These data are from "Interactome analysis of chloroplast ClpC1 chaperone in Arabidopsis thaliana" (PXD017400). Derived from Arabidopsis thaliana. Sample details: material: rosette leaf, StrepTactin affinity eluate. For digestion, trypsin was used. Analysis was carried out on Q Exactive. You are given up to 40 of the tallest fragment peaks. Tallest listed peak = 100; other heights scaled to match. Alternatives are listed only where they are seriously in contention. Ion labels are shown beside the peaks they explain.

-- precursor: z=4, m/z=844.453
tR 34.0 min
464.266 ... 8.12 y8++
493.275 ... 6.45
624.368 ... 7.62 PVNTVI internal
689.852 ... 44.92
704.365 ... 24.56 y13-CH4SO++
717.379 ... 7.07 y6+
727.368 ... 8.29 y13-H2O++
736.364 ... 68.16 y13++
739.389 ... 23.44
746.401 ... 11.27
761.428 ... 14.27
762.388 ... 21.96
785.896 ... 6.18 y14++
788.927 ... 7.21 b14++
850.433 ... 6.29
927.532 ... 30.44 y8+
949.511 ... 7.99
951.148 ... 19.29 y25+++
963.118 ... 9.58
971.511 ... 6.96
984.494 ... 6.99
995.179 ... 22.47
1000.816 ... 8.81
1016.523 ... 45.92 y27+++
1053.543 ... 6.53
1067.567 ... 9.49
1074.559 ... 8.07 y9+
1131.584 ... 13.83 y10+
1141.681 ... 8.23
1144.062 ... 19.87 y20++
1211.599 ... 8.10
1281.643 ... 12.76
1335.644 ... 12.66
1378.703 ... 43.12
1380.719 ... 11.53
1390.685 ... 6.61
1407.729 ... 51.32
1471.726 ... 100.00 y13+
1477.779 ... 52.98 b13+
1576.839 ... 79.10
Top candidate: LTIPVNTVIHPEYVEVVPNEGM[+15.9949]PLQKDQAK (confidence 90%)
Mods: oxidation on M22 | Formula: C151H244N38O47S | Monoisotopic mass: 3373.7592 Da | Bonds covered: 11 of 29 | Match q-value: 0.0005 | Precursor neutral mass: 3373.783 Da